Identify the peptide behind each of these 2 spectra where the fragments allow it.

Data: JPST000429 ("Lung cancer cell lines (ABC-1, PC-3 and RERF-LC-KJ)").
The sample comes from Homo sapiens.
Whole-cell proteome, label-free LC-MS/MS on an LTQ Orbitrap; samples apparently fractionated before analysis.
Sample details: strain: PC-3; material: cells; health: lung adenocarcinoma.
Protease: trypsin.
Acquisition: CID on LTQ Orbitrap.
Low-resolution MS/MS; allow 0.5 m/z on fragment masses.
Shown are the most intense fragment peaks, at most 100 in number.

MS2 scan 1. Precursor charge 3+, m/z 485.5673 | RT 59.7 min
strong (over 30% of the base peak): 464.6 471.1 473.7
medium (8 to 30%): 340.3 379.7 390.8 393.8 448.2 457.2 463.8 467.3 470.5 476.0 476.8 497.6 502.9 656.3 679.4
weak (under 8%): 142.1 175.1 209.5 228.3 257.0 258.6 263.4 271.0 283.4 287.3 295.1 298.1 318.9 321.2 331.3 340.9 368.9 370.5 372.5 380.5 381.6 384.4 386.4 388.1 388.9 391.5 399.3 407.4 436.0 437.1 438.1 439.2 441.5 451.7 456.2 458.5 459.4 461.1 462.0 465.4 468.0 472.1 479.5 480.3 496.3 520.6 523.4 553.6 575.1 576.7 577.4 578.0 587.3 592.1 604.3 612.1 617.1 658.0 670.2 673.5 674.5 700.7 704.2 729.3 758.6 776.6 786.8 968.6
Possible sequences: no reliable match

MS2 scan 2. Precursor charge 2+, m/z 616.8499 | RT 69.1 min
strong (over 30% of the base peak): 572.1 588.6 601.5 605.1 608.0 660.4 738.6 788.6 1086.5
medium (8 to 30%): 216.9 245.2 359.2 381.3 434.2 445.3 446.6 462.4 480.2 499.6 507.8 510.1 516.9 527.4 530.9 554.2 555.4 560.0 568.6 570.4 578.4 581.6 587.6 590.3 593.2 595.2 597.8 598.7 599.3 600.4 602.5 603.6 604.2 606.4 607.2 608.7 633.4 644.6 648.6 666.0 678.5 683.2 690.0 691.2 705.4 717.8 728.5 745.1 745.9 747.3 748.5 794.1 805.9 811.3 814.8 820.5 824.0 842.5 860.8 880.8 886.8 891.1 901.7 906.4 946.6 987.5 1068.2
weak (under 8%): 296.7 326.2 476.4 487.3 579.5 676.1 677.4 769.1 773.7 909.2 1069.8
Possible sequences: none found